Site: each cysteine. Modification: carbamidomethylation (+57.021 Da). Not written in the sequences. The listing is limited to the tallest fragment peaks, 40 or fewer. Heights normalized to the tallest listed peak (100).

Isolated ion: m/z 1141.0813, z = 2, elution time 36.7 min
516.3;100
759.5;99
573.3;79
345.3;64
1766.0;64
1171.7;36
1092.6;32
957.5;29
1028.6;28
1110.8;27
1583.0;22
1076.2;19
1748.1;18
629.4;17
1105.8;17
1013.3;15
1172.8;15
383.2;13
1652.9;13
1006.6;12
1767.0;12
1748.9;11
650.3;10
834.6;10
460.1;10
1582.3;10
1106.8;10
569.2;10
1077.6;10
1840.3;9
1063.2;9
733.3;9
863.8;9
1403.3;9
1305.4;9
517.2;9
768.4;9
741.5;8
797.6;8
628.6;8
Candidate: AGQGQEGATGGPVTLSQIIPDER
Probability: 0.90
Modified residues: none | Elemental formula: C95H157N29O36 | Calculated monoisotopic mass: 2280.1346 Da | Error: +5.9 ppm | Explained intensity: 45% | Backbone bonds with an ion: 8 of 22 | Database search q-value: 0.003 | Observed mass: 2280.148 Da | Residues the ladder does not order: G2-Q3, G4-A8, G10-V13, T14-L15, S16-I18, P20-R23
Peak assignments: 516.3 [y4]; 629.4 [y5 +I]; 957.5 [y8 +SQI]; 1171.7 [y10 +TL]; 741.5 [y14(2+)]; 1583.0 [y15 +T]; 1013.3 [y20(2+)]; 1105.8 [y22(2+) +GQ]; 1652.9 [b18]; 1766.0 [b19 +I]; 1092.6 [b13-H2O]; 1748.1 [b19-H2O]; 517.2 [y4 isotope]; 1172.8 [y10 isotope]; 1767.0 [b19 isotope]

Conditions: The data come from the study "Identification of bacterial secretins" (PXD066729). The study identifies the proteins forming slime-secreting nozzle structures in gliding myxobacteria and cyanobacteria. Nozzle-enriched fractions from cell envelopes of Myxococcus xanthus and several filamentous cyanobacteria were purified by density gradients and analysed by mass spectrometry to identify PilQ/GspD family secretins. enzyme=trypsin. Acquired on LTQ Orbitrap Elite with CID. Expect fragment mass errors of up to 0.5 m/z.